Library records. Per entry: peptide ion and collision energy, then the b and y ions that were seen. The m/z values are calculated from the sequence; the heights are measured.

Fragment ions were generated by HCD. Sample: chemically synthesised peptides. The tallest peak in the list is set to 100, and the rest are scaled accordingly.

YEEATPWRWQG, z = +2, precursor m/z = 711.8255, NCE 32
204.0979,2 [y2] | 293.1132,36 [b2] |
390.1772,1 [y3] | 415.2088,6 [y6^2+] |
422.1558,16 [b3] | 493.1929,6 [b4] |
546.2783,6 [y4] | 594.2406,2 [b5] |
732.3576,6 [y5] | 829.4104,100 [y6] |
930.4581,25 [y7] | 1001.4952,20 [y8] |
1033.4738,4 [b8] | 1130.5377,23 [y9] |
1259.5803,2 [y10]

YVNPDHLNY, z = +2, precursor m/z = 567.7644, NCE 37
182.0812,37 [y1] | 263.1390,100 [b2] |
296.1241,11 [y2] | 377.1819,16 [b3] |
379.6770,7 [y6^2+] | 409.2082,5 [y3] |
546.2671,77 [y4] | 661.2940,9 [y5] |
726.3206,7 [b6] | 758.3468,79 [y6] |
839.4046,5 [b7] | 872.3897,48 [y7] |
971.4581,11 [y8]

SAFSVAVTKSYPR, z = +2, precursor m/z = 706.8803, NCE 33
159.0764,15 [b2] | 175.1190,4 [y1] |
272.1717,10 [y2] | 306.1448,19 [b3] |
393.1768,17 [b4] | 425.7427,2 [y7^2+] |
435.2350,7 [y3] | 446.2504,4 [b9^2+] |
461.2613,15 [y8^2+] | 492.2453,4 [b5] |
510.7955,10 [y9^2+] | 522.2671,21 [y4] |
554.3115,19 [y10^2+] | 563.2824,6 [b6] |
627.8457,23 [y11^2+] | 650.3621,18 [y5] |
662.3508,2 [b7] | 663.3643,4 [y12^2+] |
751.4097,57 [y6] | 850.4781,48 [y7] |
921.5153,100 [y8] | 978.5255,1 [b10] |
1020.5837,26 [y9] | 1107.6157,35 [y10] |
1254.6841,7 [y11]

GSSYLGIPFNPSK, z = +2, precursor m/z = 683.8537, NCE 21
232.0928,2 [b3] | 331.1976,14 [y3] |
395.1561,8 [b4] | 445.2405,2 [y4] |
508.2402,16 [b5] | 565.2617,7 [b6] |
568.3110,2 [y10^2+] | 592.3090,1 [y5] |
611.8270,1 [y11^2+] | 678.3457,25 [b7] |
689.3617,100 [y6] | 802.4457,7 [y7] |
859.4672,47 [y8] | 972.5513,12 [y9] |
1036.5098,2 [b10]